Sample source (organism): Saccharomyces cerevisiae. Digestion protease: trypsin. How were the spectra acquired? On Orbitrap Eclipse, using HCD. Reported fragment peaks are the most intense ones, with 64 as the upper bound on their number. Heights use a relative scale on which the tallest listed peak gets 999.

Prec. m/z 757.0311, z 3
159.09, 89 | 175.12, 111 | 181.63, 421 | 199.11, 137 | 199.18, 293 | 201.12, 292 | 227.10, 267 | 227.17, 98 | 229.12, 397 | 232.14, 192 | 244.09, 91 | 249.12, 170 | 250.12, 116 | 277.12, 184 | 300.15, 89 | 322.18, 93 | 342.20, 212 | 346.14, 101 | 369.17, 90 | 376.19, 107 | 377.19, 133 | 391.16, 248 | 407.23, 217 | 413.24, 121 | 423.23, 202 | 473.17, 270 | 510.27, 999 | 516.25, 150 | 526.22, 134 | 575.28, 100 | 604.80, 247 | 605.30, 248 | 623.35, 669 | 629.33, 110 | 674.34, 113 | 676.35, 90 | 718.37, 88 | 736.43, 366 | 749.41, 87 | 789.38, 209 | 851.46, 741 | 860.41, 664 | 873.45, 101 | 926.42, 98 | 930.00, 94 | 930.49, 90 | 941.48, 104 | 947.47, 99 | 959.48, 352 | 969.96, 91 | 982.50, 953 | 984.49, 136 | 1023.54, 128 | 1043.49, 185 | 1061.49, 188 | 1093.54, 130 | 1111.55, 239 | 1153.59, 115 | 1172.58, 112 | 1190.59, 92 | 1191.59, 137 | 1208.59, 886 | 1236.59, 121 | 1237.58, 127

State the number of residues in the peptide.
The peptide has 20 residues.

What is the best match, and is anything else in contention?
IDIASFANDNPEMDLLSTFR
Confidence: high, 99%

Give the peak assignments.
y(1) +R (175.12) | y(2) +F (322.18) | y(3) +T (423.23) | y(4) +S (510.27) | y(5) +L (623.35) | y(6) +L (736.43) | y(7) +D (851.46) | y(8) +M (982.50) | y(9) +E (1111.55) | y(10) +P (1208.59) | y(10)++ (604.80) | b(2) +ID (229.12) | b(3) +I (342.20) | b(10) (1061.49) | y(10)-H2O (1190.59) | b(6)-H2O (629.33) | b(10)-H2O (1043.49) | a(2) (201.12) | int(PE-CO) (199.11) | int(LL-CO) (199.18) | int(PE) (227.10) | int(LL) (227.17) | int(TF) (249.12) | int(DIA) (300.15) | int(PEMD) (473.17) | y(10)++ isotope (605.30)